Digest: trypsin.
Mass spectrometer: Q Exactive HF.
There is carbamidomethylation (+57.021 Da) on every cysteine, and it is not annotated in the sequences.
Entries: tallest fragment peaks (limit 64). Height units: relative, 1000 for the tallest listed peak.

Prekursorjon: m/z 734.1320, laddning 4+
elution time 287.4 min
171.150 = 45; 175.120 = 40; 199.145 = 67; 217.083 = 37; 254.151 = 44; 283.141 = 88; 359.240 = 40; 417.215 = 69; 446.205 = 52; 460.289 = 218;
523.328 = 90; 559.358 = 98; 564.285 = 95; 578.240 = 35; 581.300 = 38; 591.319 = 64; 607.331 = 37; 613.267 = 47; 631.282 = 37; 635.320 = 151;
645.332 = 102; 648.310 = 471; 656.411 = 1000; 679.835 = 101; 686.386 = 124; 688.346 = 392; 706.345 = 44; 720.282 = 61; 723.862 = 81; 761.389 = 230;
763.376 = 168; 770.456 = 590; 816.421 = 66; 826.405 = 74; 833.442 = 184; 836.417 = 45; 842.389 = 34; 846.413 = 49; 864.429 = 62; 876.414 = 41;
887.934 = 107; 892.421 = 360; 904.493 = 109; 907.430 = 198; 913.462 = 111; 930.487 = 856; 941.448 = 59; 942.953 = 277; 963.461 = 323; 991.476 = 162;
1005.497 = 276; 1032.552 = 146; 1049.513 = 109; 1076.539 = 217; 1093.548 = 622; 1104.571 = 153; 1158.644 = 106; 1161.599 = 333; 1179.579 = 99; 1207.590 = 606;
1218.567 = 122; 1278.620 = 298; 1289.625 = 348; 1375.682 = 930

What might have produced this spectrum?
VVAPGVYFAQELVNAPANYCNPVTLAR, 99%

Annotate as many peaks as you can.
y1 at 175.12, y3 at 359.24, y4 at 460.29, y5 at 559.36, y6 at 656.41, y7 at 770.46, y8 at 930.49, y9 at 1093.55, y10 at 1207.59, y11 at 1278.62, y12 at 1375.68, y12 2+ at 688.35, y13 2+ at 723.86, b2 at 199.15, b6 at 523.33, b7 at 686.39, b9 at 904.49, b10 at 1032.55, b11 at 1161.60, y8-NH3 at 913.46, y12-NH3 2+ at 679.84, a2 at 171.15, PGV internal at 254.15, NAP internal at 283.14, PGVY internal at 417.22, PANY internal at 446.21, PGVYF internal at 564.29, PGVYFA internal at 635.32, PANYCN internal at 720.28

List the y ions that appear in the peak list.
y1, y3, y4, y5, y6, y7, y8, y9, y10, y11, y12 and y13.